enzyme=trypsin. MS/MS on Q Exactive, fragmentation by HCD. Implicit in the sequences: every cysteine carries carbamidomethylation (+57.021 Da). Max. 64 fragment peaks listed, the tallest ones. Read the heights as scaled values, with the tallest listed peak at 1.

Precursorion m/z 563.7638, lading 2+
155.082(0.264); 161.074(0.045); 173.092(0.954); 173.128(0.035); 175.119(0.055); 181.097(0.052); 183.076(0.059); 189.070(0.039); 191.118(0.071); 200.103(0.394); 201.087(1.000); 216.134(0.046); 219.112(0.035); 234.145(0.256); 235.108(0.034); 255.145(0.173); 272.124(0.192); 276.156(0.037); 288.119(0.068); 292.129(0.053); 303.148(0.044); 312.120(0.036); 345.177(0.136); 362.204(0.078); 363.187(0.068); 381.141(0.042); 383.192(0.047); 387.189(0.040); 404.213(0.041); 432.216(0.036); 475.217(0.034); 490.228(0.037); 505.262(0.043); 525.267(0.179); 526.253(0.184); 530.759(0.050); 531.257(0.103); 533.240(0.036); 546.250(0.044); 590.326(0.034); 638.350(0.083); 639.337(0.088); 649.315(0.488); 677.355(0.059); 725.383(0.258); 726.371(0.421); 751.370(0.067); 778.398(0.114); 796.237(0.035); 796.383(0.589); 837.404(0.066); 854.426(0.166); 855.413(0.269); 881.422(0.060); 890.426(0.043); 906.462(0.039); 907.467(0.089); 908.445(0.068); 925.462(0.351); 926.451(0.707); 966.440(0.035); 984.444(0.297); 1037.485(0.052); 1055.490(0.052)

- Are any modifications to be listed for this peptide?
  Negative.

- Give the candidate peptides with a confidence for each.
  AAGMFSGTQEK (confidence 0.99)

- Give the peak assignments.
  200.103 b3 | 276.156 y2 | 292.129 int(FSG) | 387.189 y3-NH3 | 404.213 y3 | 505.262 y4 | 649.315 y6 | 796.383 y7 | 966.440 y9-H2O | 984.444 y9 | 1055.490 y10
Probably mixed in: AEAESLYQSK [z=2] - 201.087 b2 | 234.145 y2 | 272.124 b3 | 362.204 y3 | 525.267 y4 | 638.350 y5 | 725.383 y6 | 854.426 y7 | 925.462 y8